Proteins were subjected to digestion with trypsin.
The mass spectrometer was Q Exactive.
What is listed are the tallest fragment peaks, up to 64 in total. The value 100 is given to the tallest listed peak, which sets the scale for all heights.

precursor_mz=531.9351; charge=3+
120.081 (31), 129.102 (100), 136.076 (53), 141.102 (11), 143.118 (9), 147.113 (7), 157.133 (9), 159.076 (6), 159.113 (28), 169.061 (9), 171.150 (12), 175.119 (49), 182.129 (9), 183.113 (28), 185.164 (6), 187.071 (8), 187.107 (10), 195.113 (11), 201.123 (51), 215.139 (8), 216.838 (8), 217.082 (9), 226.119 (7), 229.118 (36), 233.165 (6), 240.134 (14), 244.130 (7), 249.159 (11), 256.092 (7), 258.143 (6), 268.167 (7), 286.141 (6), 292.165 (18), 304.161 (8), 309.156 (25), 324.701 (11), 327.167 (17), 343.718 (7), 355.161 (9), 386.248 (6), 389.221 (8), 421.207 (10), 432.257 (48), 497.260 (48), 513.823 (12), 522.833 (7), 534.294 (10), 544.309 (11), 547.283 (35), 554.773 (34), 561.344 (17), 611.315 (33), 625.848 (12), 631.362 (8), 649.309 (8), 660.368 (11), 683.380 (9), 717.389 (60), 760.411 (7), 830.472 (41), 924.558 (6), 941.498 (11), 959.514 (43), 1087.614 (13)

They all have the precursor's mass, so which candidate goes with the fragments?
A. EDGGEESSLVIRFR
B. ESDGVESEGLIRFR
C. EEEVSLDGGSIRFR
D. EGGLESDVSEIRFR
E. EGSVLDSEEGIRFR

The answer is E. Count of matched b and y ions: 1 for A, 2 for B, 1 for C, 2 for D and 7 for E.

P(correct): 0.99
Fragment annotation:
- Imm-F, 120.081
- a(2), 159.076
- b(2)-H2O, 169.061
- y(1), 175.119
- b(2), 187.071
- int(GSV-H2O), 226.119
- int(GSV), 244.130
- b(3)-H2O, 256.092
- y(5)++, 324.701
- b(4)-H2O, 355.161
- y(6)++, 389.221
- y(8)++, 497.260
- y(9)++, 554.773
- y(10)++, 611.315
- y(5)-NH3, 631.362
- y(6)-NH3, 760.411